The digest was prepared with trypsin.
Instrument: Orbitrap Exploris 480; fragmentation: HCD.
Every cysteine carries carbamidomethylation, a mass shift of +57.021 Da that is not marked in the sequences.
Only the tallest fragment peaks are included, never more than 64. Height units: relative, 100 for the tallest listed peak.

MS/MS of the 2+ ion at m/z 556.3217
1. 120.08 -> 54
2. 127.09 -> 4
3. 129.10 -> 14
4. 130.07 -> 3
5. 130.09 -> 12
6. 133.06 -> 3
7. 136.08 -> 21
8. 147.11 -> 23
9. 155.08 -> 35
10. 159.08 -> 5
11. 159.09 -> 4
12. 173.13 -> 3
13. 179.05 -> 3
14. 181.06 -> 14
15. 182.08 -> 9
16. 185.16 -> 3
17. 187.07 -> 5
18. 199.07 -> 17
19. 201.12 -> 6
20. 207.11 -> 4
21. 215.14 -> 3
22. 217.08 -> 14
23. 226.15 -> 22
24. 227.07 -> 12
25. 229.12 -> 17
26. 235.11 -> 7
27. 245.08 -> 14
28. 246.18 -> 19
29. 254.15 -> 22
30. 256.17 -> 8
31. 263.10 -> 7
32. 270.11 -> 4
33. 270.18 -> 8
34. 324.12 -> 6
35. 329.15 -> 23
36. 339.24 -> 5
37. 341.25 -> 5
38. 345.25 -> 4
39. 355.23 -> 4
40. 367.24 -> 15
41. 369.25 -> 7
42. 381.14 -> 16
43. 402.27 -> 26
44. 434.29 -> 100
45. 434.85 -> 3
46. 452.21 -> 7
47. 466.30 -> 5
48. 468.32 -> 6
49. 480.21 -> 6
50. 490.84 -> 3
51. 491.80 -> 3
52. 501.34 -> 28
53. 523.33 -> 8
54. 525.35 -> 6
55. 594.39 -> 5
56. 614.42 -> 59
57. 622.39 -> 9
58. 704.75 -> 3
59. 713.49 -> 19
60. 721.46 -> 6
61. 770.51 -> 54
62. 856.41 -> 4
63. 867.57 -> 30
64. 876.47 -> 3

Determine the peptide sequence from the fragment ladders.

Precursor at m/z 556.3217 and 2+, hence neutral mass 1110.629 Da.

y ladder from the C-terminus, baseline water + proton = 19.018:
y1 147.11: +128.09 = K
y2 246.18: +99.07 = V
y3 345.25: +99.07 = V
y4 402.27: +57.02 = G
y5 501.34: +99.07 = V
y6 614.42: +113.08 = L/I
y7 713.49: +99.07 = V
y8 770.51: +57.02 = G
y9 867.57: +97.06 = P
Last y -> MH+ (whole peptide): 244.07 = a gap (could be D + E, in either order)

Together the steps give {244.07}PGVLVGVVK, with each open stretch written as its mass. Leu and Ile weigh the same, so both are written L.

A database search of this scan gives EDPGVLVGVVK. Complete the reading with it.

244.07 = ED (calculated 244.070)
The whole peptide comes to 1110.628 Da, against 1110.629 measured.

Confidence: 0.99
Peak assignments: 147.11 is y1, 246.18 is y2, 345.25 is y3, 402.27 is y4, 501.34 is y5, 614.42 is y6, 713.49 is y7, 770.51 is y8, 867.57 is y9, 434.29 is y9++, 491.80 is y10++, 245.08 is b2, 129.10 is y1-H2O, 130.09 is y1-NH3, 227.07 is b2-H2O, 324.12 is b3-H2O, 381.14 is b4-H2O, 480.21 is b5-H2O, 217.08 is a2, 127.09 is int PG-CO, 155.08 is int PG, 254.15 is int PGV, 256.17 is int VGV, 270.11 is int DPG, 270.18 is int GVL, 355.23 is int VGVV, 367.24 is int PGVL, 369.25 is int GVLV, 466.30 is int PGVLV, 523.33 is int PGVLVG